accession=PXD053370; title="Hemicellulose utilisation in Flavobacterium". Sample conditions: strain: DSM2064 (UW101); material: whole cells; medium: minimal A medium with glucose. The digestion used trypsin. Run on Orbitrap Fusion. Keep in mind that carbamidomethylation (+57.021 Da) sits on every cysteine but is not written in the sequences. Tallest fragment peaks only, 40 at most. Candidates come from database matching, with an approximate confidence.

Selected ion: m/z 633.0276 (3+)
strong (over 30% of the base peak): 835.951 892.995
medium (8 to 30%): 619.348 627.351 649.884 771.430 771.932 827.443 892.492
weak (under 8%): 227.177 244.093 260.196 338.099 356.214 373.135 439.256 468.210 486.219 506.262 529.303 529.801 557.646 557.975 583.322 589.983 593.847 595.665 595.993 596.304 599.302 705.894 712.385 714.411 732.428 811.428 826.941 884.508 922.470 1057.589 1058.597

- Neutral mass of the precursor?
  By the relation M = (m/z − 1.00728) × 3, M is 1896.061 Da.

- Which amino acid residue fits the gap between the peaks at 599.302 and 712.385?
  That is a gap of 113.083, so it matches leucine or isoleucine (L/I) (residue mass 113.084).

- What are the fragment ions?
  y2 +LK = 260.20; y4 +MD = 506.26; y5 +I = 619.35; y6 +I = 732.43; y9 +PDI = 1057.59; y9++ = 529.30; y11++ +IK = 649.88; y12++ +E = 714.41; y13++ +N = 771.43; y14++ +E = 835.95; y15++ +L = 892.49; b2 +LL = 227.18; b3 +E = 356.21; b5 +NE = 599.30; b6 +I = 712.39; b10++ = 583.32; y12-NH3++ = 705.89; y14-H2O++ = 826.94; y14-NH3++ = 827.44; p-NH3+++ = 627.35; int EN = 244.09; int ENE = 373.14; int PDII = 439.26; int LENE = 486.22; y13++ 13C = 771.93; y15++ 13C = 893.00; y9 13C = 1058.60

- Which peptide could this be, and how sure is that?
  LLENEIKPDIIIMDLK (0.99)

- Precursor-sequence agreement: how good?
  The expected m/z is 633.0287, making the error -1.7 ppm.